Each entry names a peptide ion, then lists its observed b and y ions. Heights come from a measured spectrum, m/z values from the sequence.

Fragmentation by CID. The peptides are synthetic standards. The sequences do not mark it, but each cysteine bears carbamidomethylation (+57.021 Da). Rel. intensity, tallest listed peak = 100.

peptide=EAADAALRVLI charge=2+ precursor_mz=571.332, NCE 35
201.087[1] [b2]
245.186[9] [y2]
272.124[1] [b3]
344.254[4] [y3]
387.151[2] [b4]
399.709[3] [b8++]
435.774[2] [y8++]
449.243[24] [b9++]
458.188[7] [b5]
471.293[2] [y9++]
500.355[17] [y4]
505.785[100] [b10++]
529.225[6] [b6]
613.440[14] [y5]
642.309[6] [b7]
684.477[13] [y6]
755.514[5] [y7]
798.410[13] [b8]
870.541[4] [y8]
897.479[37] [b9]
941.578[3] [y9]
1010.563[17] [b10]

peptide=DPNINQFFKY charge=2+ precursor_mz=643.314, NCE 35
182.081[11] [y1]
213.087[4] [b2]
310.176[41] [y2]
327.130[11] [b3]
366.689[2] [y5++]
440.214[26] [b4]
457.245[13] [y3]
480.253[9] [y7++]
537.274[15] [y8++]
552.777[93] [b9++]
585.801[16] [y9++]
604.313[30] [y4]
682.315[46] [b6]
732.372[7] [y5]
829.384[18] [b7]
846.414[51] [y6]
959.499[29] [y7]
976.452[100] [b8]
1073.542[4] [y8]
1104.547[74] [b9]

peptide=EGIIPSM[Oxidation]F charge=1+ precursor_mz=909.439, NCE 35
313.122[5] [y2]
400.154[3] [y3]
497.206[100] [y4]
610.291[8] [y5]
744.360[6] [b7]

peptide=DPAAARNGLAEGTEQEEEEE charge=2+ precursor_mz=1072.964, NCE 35
355.161[4] [b4]
406.146[2] [y3]
426.198[5] [b5]
535.188[5] [y4]
582.299[38] [b6]
612.802[1] [b13++]
664.231[7] [y5]
677.323[1] [b14++]
696.342[5] [b7]
741.353[1] [b15++]
753.364[6] [b8]
792.289[19] [y6]
805.874[18] [b16++]
860.369[2] [y15++]
866.448[31] [b9]
870.395[16] [b17++]
895.887[2] [y16++]
921.332[19] [y7]
931.406[14] [y17++]
934.917[14] [b18++]
937.485[29] [b10]
999.438[100] [b19++]
1015.451[55] [y19++]
1022.380[7] [y8]
1066.528[8] [b11]
1079.401[6] [y9]
1123.549[6] [b12]
1208.444[47] [y10]
1224.597[9] [b13]
1279.481[49] [y11]
1353.639[14] [b14]
1392.565[9] [y12]
1449.586[19] [y13]
1481.698[10] [b15]
1563.629[4] [y14]
1610.740[6] [b16]
1719.730[2] [y15]
1739.783[5] [b17]
1790.767[3] [y16]